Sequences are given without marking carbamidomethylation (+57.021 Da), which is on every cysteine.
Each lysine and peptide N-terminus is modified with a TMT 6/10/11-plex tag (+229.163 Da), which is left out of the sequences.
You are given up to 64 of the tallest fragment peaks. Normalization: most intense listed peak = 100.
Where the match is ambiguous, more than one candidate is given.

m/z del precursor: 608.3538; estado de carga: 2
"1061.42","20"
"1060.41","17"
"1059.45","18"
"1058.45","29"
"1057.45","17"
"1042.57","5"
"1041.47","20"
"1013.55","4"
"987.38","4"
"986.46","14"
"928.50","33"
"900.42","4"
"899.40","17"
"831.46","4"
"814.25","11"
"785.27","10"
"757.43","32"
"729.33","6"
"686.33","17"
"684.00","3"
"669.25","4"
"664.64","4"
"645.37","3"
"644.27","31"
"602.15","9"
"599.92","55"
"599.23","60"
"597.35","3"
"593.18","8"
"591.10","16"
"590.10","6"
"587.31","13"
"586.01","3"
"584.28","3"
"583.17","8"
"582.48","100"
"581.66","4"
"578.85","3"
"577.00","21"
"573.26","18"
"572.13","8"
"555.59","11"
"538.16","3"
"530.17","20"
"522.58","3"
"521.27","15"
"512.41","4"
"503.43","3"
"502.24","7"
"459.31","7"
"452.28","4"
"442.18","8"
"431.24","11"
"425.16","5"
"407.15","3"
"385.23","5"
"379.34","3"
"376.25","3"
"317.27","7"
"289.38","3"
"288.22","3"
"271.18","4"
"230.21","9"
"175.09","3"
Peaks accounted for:
- 175.09: y1
- 288.22: y2
- 459.31: y4
- 230.21: y4++
- 572.13: y5
- 686.33: y6
- 785.27: y7
- 899.40: y8
- 317.27: b1
- 431.24: b2
- 530.17: b3
- 644.27: b4
- 757.43: b5
- 814.25: b6
- 928.50: b7
- 1041.47: b8
- 271.18: y2-NH3
- 385.23: y3-NH3
- 442.18: y4-NH3
- 669.25: y6-NH3
- 502.24: a3
- 729.33: a5
- 1013.55: a8
- 599.23: prec-H2O++
- 645.37: b4 isotope
- 1042.57: b8 isotope
Ranking:
1. SNVNIGNLR | very high, 99%
Chemical formula: C48[13C]4H91N16[15N]O16
Monoisotopic mass: 1214.6934 Da
Mass error: -0.3 ppm
Backbone bonds with an ion: 8 of 8
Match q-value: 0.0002
Source protein: Phosphatidylinositide phosphatase SAC2 (Inpp5f, Q8CDA1)
Position in protein: 793-801
Protein's organism: Mus musculus
Neutral mass: 1214.693 Da
Order taken from the database: none

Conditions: The origin of the sample is Mus musculus. Cleaved with trypsin. For these spectra the fragmentation method was CID. The fragment scans are low resolution (about ±0.5 m/z).